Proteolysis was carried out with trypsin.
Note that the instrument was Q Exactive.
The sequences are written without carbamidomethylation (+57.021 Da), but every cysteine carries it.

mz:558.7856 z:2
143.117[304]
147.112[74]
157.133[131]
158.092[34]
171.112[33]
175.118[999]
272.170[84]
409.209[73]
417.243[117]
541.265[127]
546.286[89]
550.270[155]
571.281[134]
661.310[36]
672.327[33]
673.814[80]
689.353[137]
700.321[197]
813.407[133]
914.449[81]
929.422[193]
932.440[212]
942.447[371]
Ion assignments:
143.117  a2
158.092  y1-NH3
171.112  b2
175.118  y1
409.209  y6 2+
417.243  y3
546.286  y4
550.270  precursor-NH3 2+
571.281  b5
661.310  y5
672.327  a6
700.321  b6
813.407  b7
914.449  a8
929.422  y7-NH3
942.447  b8
Proposed sequence: GIQ[Deamidated]RDEIER
Chance of being right: 99%
Mods: deamidation on Q3 | Molecular formula: C45H77N15O18 | Theoretical neutral mass: 1115.5571 Da | Precursor error: -0.4 ppm | Matched intensity: 78%